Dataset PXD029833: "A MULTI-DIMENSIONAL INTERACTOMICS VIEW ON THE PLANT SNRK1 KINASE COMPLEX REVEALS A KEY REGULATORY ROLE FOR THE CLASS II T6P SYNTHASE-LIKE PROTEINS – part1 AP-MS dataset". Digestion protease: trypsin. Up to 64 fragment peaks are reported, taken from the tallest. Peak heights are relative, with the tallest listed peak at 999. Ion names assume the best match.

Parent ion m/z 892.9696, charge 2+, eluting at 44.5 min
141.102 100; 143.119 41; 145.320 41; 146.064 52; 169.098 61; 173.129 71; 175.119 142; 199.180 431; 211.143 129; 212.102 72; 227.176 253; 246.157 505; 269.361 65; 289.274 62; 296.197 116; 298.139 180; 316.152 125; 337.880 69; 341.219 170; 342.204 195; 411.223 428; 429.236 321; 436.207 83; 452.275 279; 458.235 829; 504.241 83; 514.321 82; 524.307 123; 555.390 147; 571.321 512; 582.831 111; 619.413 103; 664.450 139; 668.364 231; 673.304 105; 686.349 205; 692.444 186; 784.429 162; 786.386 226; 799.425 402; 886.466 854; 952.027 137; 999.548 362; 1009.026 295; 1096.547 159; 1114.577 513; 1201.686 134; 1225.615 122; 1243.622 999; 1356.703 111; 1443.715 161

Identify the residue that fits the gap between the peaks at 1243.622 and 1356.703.
The distance between the peaks is 113.081, which fits the residue mass of leucine or isoleucine (L/I), 113.084.

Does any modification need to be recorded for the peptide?
The answer is no.

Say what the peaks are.
- 1243.62: y(11)
- 886.47: y(8)
- 458.24: y(4)
- 1114.58: y(10)
- 571.32: y(5)
- 246.16: y(2)
- 199.18: a(2)
- 411.22: b(4)-H2O
- 799.43: y(7)
- 999.55: y(9)
- 429.24: b(4)
- 227.18: b(2)
- 786.39: b(7)
- 686.35: y(6)
- 342.20: b(3)
- 298.14: int(IDS-H2O)
- 175.12: y(1)
- 211.14: int(IP)
- 316.15: int(IDS)
- 524.31: b(5)-H2O
- 1225.62: y(11)-H2O
- 1356.70: y(12)

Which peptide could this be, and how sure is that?
IIDSIEDLSLDIPDAR [0.99]